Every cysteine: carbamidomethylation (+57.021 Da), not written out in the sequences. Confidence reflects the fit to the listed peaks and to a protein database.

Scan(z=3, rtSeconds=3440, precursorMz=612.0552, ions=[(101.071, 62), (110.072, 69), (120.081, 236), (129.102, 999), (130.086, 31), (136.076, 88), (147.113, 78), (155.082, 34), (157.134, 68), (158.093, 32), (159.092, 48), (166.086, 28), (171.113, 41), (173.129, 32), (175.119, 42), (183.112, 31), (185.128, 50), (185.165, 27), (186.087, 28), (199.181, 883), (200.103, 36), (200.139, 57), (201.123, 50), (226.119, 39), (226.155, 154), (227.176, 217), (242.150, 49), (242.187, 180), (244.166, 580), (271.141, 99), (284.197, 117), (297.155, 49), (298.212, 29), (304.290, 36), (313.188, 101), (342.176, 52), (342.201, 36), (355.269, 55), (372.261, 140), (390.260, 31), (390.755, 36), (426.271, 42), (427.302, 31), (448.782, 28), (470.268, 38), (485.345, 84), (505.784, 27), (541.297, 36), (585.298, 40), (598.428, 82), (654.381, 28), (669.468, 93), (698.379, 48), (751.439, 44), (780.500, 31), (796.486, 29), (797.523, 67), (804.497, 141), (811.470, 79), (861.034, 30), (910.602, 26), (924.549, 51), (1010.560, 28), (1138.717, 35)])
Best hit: LLGVNAKDLLQAILKPK [secure, 99%]
Modifications: none | Molecular formula: C85H152N22O22 | Calculated mass: 1833.1452 Da | Matched intensity: 80% | Bonds covered: 13 of 16 | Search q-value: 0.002 | Observed mass: 1833.144 Da
Matched peaks:
* 147.11 = y1
* 244.17 = y2
* 372.26 = y3
* 485.35 = y4
* 598.43 = y5
* 669.47 = y6
* 797.52 = y7
* 910.60 = y8
* 1138.72 = y10
* 804.50 = y15^2+
* 861.03 = y16^2+
* 227.18 = b2
* 284.20 = b3
* 811.47 = b8
* 924.55 = b9
* 129.10 = y1-H2O
* 130.09 = y1-NH3
* 226.16 = y2-H2O
* 780.50 = y7-NH3
* 390.76 = y7-NH3^2+
* 199.18 = a2
* 157.13 = int(AI-CO)
* 158.09 = int(NA-CO)
* 171.11 = int(LG)
* 185.13 = int(AI)
* 186.09 = int(NA)
* 200.10 = int(QA)
* 200.14 = int(AK)
* 242.15 = int(LQ)
* 242.19 = int(LK)
* 271.14 = int(GVN)
* 298.21 = int(AIL)
* 313.19 = int(LQA)
* 342.18 = int(GVNA)
* 342.20 = int(DLL)
* 355.27 = int(ILK)
* 426.27 = int(LLQA)
* 101.07 = Imm-Q

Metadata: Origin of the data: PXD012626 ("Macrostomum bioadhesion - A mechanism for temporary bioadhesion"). The sample is from Macrostomum lignano. Sample details: strain: DV1. The sample was digested using trypsin. The instrument in this experiment was Q Exactive; ions were fragmented by HCD.